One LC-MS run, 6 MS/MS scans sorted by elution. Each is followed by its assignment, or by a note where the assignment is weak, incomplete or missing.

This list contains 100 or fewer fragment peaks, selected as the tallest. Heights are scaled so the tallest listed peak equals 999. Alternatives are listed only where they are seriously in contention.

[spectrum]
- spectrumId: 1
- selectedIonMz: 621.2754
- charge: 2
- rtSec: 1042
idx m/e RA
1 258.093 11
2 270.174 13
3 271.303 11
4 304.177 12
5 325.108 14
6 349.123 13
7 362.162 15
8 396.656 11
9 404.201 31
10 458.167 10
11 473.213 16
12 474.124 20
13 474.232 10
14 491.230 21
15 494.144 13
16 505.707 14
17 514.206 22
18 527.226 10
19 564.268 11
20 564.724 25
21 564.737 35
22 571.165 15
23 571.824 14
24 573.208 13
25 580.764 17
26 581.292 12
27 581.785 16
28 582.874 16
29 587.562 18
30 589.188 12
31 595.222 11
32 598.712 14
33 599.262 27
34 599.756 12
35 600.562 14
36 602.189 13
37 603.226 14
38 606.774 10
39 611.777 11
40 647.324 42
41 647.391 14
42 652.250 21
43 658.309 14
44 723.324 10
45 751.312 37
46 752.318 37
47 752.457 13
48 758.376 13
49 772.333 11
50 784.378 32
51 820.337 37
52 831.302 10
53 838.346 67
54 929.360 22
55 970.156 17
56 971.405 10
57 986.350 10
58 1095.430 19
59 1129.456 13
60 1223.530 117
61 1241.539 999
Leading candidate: LTY(ph)HGVSPC(cam)K
Est. probability: 99%
Competing matches: n/a
Protein match: E3 ubiquitin-protein ligase RNF14 (RNF14, Q9UBS8) | Protein positions: 342-351
Ion assignments:
y3: 404.201
b3: 458.167
y4-H2O: 473.213
y4: 491.230
y8(2+): 514.206
y9(2+): 564.724
b4: 595.222
y6: 647.324
b5: 652.250
a6: 723.324
b6: 751.312
y7: 784.378
b7-H2O: 820.337
b7: 838.346
b9: 1095.430
precursor: 1241.539

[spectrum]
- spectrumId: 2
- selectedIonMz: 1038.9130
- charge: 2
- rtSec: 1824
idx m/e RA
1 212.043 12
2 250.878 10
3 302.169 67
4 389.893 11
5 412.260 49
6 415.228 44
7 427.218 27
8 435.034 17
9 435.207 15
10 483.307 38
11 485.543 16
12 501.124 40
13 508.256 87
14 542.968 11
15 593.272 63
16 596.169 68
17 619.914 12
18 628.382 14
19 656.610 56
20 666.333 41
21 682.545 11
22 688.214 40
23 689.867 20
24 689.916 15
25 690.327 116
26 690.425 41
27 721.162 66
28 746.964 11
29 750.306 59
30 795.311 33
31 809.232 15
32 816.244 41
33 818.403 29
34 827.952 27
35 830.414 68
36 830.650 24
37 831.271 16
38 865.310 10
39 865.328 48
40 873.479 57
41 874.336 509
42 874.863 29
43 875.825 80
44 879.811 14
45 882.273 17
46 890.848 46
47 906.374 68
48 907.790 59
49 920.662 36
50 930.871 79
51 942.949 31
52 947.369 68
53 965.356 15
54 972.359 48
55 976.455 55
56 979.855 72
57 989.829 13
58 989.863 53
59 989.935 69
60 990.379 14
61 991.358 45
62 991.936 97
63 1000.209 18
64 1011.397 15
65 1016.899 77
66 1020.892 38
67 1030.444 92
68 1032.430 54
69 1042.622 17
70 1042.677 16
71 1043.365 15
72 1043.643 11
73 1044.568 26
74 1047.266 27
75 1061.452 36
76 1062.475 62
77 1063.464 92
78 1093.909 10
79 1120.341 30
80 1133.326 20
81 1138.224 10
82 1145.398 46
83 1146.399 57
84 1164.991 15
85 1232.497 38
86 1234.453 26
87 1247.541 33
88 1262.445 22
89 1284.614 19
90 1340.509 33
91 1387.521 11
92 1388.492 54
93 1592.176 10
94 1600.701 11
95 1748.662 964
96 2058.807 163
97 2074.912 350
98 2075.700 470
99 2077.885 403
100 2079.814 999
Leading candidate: SEIPC(cam)Y(ph)WENQPTGC(cam)QK
Est. probability: 99%
Competing matches: n/a
Ion assignments:
a3: 302.169
b4: 427.218
y3: 435.207
y5: 593.272
y6: 690.327
y13-H2O(2+): 865.328
y13(2+): 874.336
y14(2+): 930.871
precursor-H3PO4(2+): 989.935
y9: 1061.452
b8: 1145.398
b8+i: 1146.399
y10: 1247.541
b10: 1387.521

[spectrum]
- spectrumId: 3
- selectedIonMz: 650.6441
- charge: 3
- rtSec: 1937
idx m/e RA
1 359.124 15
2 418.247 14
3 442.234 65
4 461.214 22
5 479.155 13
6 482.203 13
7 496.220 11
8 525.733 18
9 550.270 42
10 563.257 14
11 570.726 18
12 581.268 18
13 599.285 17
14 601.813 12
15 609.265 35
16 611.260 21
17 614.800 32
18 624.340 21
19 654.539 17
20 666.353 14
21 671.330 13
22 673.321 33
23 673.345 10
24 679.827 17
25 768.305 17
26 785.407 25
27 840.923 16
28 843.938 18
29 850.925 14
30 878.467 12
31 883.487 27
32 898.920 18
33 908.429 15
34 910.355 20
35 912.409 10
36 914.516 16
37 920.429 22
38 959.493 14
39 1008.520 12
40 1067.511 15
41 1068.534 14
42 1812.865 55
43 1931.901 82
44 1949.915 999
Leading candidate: HDENILESEPIVY(ph)RR
Est. probability: 90%
Competing matches: n/a
Protein match: Enhancer of mRNA-decapping protein 3 (EDC3, Q96F86) | Protein positions: 246-260
Ion assignments:
y6(2+): 442.234
b4-NH3: 479.155
y8(2+): 550.270
a5: 581.268
b5: 609.265
y9(2+): 614.800
y10(2+): 671.330
y4: 673.321
b12-H2O(2+): 679.827
y14: 1812.865
precursor: 1949.915

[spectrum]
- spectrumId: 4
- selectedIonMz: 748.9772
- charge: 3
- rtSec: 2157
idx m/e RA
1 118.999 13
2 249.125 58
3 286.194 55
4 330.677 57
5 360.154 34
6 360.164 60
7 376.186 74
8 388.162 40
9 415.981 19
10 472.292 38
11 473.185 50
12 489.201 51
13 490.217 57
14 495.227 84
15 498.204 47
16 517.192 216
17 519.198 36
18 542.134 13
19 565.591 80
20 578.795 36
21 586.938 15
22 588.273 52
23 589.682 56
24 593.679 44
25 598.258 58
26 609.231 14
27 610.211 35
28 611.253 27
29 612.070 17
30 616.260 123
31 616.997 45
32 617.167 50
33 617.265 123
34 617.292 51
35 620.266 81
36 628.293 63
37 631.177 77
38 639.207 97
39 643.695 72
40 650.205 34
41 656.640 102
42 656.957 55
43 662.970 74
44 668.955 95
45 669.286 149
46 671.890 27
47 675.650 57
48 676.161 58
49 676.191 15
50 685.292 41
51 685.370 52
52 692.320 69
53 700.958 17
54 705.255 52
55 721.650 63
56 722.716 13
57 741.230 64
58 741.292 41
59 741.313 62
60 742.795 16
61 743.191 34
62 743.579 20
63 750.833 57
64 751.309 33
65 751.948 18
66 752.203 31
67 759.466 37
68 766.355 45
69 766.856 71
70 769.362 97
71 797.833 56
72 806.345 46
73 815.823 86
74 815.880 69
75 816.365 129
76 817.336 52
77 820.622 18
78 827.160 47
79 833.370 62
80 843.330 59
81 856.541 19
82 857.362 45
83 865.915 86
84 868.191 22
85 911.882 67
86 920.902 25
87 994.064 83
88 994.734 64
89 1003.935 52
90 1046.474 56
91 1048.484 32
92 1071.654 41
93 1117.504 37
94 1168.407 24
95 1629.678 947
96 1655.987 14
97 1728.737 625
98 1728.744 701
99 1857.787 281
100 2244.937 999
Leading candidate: (pyro)-QEFEVMEDHAGTY(ph)GLGDRK
Est. probability: 80%
Competing matches: (pyro)-QEFEVMEDHAGT(ph)YGLGDRK - 5%
Protein match: Microtubule-associated protein tau (MAPT, P10636) | Protein positions: 6-24
Ion assignments under the best match:
a3: 360.154
int(FEV): 376.186
a4: 489.201
y8(2+): 495.227
b4: 517.192
b5-H2O: 598.258
b5: 616.260
y17(3+): 668.955
y17(3+)+i: 669.286
y12(2+): 685.292
y13-NH3(2+): 741.313
y14-H2O(2+): 806.345
y9: 1046.474
y10: 1117.504
y14: 1629.678
y15: 1728.744
y16: 1857.787
precursor: 2244.937

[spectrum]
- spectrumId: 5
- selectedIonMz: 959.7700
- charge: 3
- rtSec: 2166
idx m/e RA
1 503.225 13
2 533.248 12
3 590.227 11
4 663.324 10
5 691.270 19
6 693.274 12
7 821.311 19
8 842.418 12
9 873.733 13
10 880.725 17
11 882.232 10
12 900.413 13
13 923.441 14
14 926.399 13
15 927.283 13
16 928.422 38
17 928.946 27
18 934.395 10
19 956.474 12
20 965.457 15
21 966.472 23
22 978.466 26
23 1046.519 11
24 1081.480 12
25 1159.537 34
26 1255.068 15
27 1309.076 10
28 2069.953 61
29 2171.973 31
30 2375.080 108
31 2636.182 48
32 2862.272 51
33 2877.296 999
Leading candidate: LEEMGFTDVGPENKPVSVQETY(ph)EAK
Est. probability: 90%
Competing matches: n/a
Protein match: Septin-10 (SEPTIN10, Q9P0V9) | Protein positions: 327-351
Ion assignments:
b4: 503.225
y4: 590.227
y5: 691.270
y16(2+): 928.422
b18-H2O(2+): 956.474
b18(2+): 965.457
y20(2+): 1159.537
y23-H2O(2+): 1309.076
y18: 2069.953
y21: 2375.080
precursor: 2877.296

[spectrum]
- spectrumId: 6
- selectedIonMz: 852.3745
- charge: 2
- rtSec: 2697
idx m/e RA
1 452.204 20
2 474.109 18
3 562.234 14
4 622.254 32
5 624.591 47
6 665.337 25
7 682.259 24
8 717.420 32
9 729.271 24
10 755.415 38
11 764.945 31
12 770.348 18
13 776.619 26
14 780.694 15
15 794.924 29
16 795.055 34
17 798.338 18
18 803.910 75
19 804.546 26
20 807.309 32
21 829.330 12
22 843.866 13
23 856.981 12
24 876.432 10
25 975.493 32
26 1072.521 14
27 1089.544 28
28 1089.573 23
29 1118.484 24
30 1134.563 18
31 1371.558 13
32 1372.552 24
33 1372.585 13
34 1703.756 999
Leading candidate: (pyro)-QFY(ph)INVEREEWK
Est. probability: 90%
Competing matches: n/a
Ion assignments:
b5: 729.271
precursor-NH3(2+): 843.866
y6: 876.432
y7: 975.493
y8-NH3: 1072.521
y8: 1089.544
b10: 1371.558
precursor: 1703.756

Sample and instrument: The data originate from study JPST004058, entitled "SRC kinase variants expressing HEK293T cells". The origin of the sample is Homo sapiens. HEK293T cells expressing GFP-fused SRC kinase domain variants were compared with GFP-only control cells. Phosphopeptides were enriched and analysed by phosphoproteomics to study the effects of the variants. Experimental condition: strain: HEK293T; material: cell lysate; extract: TiO2 phosphopeptide enrichment. Peptides were generated by digestion with trypsin.